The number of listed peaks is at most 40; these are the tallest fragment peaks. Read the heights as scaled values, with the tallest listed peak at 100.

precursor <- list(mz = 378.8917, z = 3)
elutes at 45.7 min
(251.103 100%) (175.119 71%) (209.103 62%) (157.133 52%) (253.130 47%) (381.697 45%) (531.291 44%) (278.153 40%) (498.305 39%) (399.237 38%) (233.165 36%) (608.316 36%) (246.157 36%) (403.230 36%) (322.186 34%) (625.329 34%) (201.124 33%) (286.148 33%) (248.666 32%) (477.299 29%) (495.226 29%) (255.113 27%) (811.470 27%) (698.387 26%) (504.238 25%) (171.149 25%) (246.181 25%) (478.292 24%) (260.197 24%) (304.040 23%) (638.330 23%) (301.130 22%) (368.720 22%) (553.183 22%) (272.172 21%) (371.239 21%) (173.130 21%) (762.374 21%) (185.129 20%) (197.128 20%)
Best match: REIPEHLLK
Reliability: 95%
Also possible: nothing close
Mods: none
Protein match: C4-type zinc ribbon domain-containing protein (aq_1223, O67273)
Precursor neutral mass: 1133.653 Da
Fragment annotation: y2 at 260.197, b2 at 286.148, y6(2+) at 368.720, a3 at 371.239, b6(2+) at 381.697, b3 at 399.237, b5 at 625.329

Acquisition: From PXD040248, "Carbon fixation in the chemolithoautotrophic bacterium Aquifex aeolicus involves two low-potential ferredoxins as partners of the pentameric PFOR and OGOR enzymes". Sample origin: Aquifex aeolicus. Sample details: strain: VF5; material: cells; medium: SME mineral medium with thiosulfate under H2/CO2; time: late exponential phase; extract: total protein extract (5% SDS), S-Trap digestion. Protease used: trypsin. Mass spectrometer Q Exactive, fragmentation HCD.